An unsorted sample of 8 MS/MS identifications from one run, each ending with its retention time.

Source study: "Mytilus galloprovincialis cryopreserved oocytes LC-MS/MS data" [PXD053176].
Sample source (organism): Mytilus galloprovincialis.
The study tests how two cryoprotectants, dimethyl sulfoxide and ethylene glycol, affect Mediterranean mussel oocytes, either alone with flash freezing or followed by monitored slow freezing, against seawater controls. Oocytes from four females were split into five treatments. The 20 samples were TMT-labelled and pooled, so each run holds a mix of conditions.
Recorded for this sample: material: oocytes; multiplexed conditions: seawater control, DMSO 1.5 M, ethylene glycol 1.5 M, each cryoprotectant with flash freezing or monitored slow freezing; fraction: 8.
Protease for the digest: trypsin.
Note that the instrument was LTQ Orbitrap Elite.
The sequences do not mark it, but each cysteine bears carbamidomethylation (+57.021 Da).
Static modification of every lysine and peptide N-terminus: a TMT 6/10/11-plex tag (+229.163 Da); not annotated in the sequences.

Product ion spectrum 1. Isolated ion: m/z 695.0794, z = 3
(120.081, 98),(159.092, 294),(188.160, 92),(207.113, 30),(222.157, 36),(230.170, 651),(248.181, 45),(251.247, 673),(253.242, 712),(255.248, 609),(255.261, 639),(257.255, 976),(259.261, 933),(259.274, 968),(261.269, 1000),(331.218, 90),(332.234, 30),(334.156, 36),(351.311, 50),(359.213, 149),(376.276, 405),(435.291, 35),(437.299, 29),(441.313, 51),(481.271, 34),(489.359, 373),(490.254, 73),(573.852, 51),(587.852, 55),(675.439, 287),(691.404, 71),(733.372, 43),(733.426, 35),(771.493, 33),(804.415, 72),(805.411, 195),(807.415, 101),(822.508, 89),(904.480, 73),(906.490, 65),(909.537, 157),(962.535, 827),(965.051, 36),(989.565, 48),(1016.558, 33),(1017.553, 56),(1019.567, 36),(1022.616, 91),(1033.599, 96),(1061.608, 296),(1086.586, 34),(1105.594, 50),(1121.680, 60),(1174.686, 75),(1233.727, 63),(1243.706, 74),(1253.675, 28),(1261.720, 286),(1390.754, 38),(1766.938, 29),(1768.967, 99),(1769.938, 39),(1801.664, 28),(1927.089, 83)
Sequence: EMKDVLSFWLK
Confidence in the match: 0.99
Fragment annotation:
120.081 immonium F
159.092 immonium W
230.170 intact tag
331.218 a_1
359.213 b_1
376.276 y_1
489.359 y_2
490.254 b_2
587.852 b_6++
675.439 y_3
822.508 y_4
909.537 y_5
962.535 b_4
1022.616 y_6
1061.608 b_5
1121.680 y_7
1174.686 b_6
1233.727 a_7
1243.706 b_7-H2O
1261.720 b_7
Eluted at 177.0 min

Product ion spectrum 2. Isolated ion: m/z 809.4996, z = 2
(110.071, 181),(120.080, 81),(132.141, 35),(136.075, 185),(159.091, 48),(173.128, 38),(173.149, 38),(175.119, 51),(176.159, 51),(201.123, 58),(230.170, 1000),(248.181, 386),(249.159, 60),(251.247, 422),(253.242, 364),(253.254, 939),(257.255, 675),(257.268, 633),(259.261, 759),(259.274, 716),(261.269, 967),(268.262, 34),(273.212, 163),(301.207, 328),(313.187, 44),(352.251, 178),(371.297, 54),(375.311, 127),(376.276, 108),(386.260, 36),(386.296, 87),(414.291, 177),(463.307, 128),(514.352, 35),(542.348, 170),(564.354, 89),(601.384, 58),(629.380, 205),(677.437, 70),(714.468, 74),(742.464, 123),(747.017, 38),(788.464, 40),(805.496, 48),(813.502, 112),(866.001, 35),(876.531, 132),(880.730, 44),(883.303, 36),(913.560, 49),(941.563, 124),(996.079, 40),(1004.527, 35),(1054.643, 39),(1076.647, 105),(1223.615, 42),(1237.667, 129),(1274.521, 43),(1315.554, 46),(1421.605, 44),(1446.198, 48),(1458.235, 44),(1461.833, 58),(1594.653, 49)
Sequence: AIQSLAQLTSK
Confidence in the match: 0.99
Fragment annotation:
230.170 intact tag
273.212 a_1
301.207 b_1
313.187 internal LAQ
376.276 y_1
386.296 a_2
414.291 b_2
463.307 y_2
514.352 a_3
542.348 b_3
564.354 y_3
601.384 a_4
629.380 b_4
677.437 y_4
714.468 a_5
742.464 b_5
788.464 y_5-NH3
805.496 y_5
813.502 b_6
876.531 y_6
913.560 a_7
941.563 b_7
1054.643 b_8
1076.647 y_8
Eluted at 131.2 min

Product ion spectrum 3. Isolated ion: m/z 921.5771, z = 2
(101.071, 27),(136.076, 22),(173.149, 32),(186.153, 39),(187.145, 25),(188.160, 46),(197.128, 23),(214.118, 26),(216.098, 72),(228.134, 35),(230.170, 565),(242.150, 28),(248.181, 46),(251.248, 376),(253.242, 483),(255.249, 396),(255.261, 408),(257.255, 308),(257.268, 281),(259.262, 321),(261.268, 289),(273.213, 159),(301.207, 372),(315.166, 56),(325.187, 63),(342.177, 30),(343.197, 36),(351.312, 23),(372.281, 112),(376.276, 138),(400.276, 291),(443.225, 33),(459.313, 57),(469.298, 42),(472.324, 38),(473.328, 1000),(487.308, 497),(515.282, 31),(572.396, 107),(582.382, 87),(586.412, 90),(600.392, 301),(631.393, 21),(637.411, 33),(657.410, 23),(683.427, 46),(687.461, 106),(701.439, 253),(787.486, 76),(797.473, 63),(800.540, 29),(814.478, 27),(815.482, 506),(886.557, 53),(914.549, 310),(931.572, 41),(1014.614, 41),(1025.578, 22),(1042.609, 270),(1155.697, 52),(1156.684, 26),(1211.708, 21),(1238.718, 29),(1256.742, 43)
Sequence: AVSITNVQITIPK
Confidence in the match: 0.99
Fragment annotation:
101.071 immonium Q
214.118 internal NV
216.098 internal TN
228.134 internal VQ
230.170 intact tag
242.150 internal QI
273.213 a_1
301.207 b_1
315.166 internal TNV
325.187 internal QIT-H2O
342.177 internal NVQ
343.197 internal QIT
372.281 a_2
376.276 y_1
400.276 b_2
443.225 internal TNVQ
459.313 a_3
469.298 b_3-H2O
473.328 y_2
487.308 b_3
572.396 a_4
582.382 b_4-H2O
586.412 y_3
600.392 b_4
683.427 b_5-H2O
687.461 y_4
701.439 b_5
787.486 a_6
797.473 b_6-H2O
800.540 y_5
815.482 b_6
886.557 a_7
914.549 b_7
1014.614 a_8
1025.578 b_8-NH3
1042.609 b_8
1155.697 b_9
1256.742 b_10
Eluted at 143.0 min

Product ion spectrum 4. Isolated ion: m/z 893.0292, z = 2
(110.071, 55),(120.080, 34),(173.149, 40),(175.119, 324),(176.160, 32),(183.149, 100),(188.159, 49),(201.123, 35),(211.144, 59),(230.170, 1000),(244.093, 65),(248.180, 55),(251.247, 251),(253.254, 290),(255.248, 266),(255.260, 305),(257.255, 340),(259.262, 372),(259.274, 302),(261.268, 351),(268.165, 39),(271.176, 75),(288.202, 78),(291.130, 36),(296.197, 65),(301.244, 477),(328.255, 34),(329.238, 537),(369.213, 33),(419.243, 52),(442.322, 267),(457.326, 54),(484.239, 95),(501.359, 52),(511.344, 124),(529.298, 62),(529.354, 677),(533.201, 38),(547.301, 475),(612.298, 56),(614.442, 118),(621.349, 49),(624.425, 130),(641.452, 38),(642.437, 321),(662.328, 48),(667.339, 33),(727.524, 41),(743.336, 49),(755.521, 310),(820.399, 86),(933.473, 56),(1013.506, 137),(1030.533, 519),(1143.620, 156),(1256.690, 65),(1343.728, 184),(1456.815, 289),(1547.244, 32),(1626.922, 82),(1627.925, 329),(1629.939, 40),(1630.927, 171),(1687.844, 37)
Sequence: VLSIIPIGTDQMLR
Confidence in the match: 0.99
Fragment annotation:
175.119 y_1
183.149 internal IP-CO
201.123 internal LS
211.144 internal IP
230.170 intact tag
244.093 internal DQ
268.165 internal PIG
271.176 y_2-NH3
288.202 y_2
301.244 a_1
329.238 b_1
369.213 internal PIGT
419.243 y_3
442.322 b_2
484.239 internal PIGTD
501.359 a_3
511.344 b_3-H2O
529.354 b_3
547.301 y_4
612.298 internal PIGTDQ
614.442 a_4
624.425 b_4-H2O
642.437 b_4
662.328 y_5
727.524 a_5
755.521 b_5
820.399 y_7
933.473 y_8
1013.506 y_9-NH3
1030.533 y_9
1143.620 y_10
1256.690 y_11
1343.728 y_12
1456.815 y_13
Eluted at 175.7 min

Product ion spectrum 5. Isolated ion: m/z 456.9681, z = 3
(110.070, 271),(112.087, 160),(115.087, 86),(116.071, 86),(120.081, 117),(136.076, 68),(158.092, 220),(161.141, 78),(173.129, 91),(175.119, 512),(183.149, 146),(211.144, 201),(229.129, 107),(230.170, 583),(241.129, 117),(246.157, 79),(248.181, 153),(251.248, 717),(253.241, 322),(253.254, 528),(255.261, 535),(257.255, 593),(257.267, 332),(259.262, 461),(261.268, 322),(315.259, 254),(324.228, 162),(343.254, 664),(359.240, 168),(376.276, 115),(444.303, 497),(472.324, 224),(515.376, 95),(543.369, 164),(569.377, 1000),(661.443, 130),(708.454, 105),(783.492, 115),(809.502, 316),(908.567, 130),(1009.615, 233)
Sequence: LTVTRPLLAR
Confidence in the match: 0.99
Fragment annotation:
112.087 immonium R-NH3
158.092 y_1-NH3
175.119 y_1
183.149 internal PL-CO
211.144 internal PL
229.129 y_2-NH3
230.170 intact tag
246.157 y_2
315.259 a_1
324.228 internal PLL
343.254 b_1
359.240 y_3
444.303 b_2
472.324 y_4
515.376 a_3
543.369 b_3
569.377 y_5
708.454 y_6-NH3
783.492 b_5-NH3
809.502 y_7-NH3
908.567 y_8-NH3
1009.615 y_9-NH3
Eluted at 98.0 min

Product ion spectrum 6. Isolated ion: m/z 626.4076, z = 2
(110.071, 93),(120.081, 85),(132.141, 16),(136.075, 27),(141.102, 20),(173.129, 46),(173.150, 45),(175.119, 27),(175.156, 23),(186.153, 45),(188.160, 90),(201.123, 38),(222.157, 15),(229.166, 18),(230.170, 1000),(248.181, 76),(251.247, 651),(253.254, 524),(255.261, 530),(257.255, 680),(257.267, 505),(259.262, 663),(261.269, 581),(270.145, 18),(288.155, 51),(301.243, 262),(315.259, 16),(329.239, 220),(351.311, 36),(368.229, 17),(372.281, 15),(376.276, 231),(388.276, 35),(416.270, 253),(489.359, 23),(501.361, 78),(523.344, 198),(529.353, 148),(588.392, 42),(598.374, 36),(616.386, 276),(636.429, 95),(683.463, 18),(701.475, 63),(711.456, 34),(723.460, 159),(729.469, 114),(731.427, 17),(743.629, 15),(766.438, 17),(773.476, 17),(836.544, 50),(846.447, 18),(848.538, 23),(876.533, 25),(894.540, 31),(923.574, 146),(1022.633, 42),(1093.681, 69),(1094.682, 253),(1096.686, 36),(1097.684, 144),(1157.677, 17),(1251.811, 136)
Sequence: VSLSLFK
Confidence in the match: 0.99
Fragment annotation:
120.081 immonium F
230.170 intact tag
270.145 internal SLS-H2O
288.155 internal SLS
301.243 a_1
329.239 b_1
376.276 y_1
388.276 a_2
416.270 b_2
501.361 a_3
523.344 y_2
529.353 b_3
588.392 a_4
598.374 b_4-H2O
616.386 b_4
636.429 y_3
701.475 a_5
711.456 b_5-H2O
723.460 y_4
729.469 b_5
836.544 y_5
848.538 a_6
876.533 b_6
923.574 y_6
1251.811 parent
Eluted at 140.9 min

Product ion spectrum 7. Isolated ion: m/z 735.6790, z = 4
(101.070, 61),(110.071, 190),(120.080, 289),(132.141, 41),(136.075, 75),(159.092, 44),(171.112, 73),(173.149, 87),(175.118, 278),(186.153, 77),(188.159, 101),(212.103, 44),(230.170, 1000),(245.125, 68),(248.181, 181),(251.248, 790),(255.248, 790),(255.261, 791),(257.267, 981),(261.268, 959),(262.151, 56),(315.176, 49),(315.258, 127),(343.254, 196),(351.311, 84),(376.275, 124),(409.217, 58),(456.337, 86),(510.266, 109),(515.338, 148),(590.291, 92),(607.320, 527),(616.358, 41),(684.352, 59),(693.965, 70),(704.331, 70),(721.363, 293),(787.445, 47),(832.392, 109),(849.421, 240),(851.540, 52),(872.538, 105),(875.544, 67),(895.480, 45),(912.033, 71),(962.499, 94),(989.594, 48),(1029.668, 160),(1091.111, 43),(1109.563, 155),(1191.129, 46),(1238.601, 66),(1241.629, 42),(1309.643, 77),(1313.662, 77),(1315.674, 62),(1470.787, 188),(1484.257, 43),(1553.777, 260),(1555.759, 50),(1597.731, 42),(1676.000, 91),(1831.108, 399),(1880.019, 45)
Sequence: LIKTDKPFAEFLQNPTFSR
Confidence in the match: 0.99
Fragment annotation:
101.070 immonium Q
120.080 immonium F
175.118 y_1
230.170 intact tag
245.125 y_2-NH3
262.151 y_2
315.258 a_1
343.254 b_1
409.217 y_3
456.337 b_2
510.266 y_4
515.338 b_5++
590.291 y_5-NH3
607.320 y_5
693.965 b_6++
704.331 y_6-NH3
721.363 y_6
832.392 y_7-NH3
849.421 y_7
851.540 b_9++
962.499 y_8
989.594 b_11++
1029.668 b_5
1109.563 y_9
1238.601 y_10
1309.643 y_11
1553.777 y_13
1831.108 b_10
Eluted at 147.5 min

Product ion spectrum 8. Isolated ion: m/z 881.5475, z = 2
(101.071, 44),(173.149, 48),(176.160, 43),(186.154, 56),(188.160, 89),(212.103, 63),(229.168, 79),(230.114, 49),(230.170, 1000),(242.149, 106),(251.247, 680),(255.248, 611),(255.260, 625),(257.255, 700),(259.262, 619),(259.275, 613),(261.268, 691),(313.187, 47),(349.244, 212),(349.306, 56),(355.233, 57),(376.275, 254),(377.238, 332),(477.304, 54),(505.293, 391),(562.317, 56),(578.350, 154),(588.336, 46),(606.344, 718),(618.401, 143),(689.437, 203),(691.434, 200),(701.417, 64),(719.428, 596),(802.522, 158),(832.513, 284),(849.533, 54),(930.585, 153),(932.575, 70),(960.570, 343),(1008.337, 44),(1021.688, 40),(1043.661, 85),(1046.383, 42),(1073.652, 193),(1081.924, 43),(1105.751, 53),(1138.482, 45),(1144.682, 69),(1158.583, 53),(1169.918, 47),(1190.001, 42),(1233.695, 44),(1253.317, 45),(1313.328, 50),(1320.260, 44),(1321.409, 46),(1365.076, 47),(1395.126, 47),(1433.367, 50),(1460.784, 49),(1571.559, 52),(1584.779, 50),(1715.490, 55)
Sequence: FQTIIQLALEK
Confidence in the match: 0.99
Fragment annotation:
101.071 immonium Q
230.170 intact tag
313.187 internal QLA
349.244 a_1
355.233 internal IIQ
376.275 y_1
377.238 b_1
477.304 a_2
505.293 b_2
578.350 a_3
588.336 b_3-H2O
606.344 b_3
618.401 y_3
689.437 y_4
691.434 a_4
701.417 b_4-H2O
719.428 b_4
802.522 y_5
832.513 b_5
930.585 y_6
932.575 a_6
960.570 b_6
1043.661 y_7
1073.652 b_7
1144.682 b_8
Eluted at 194.7 min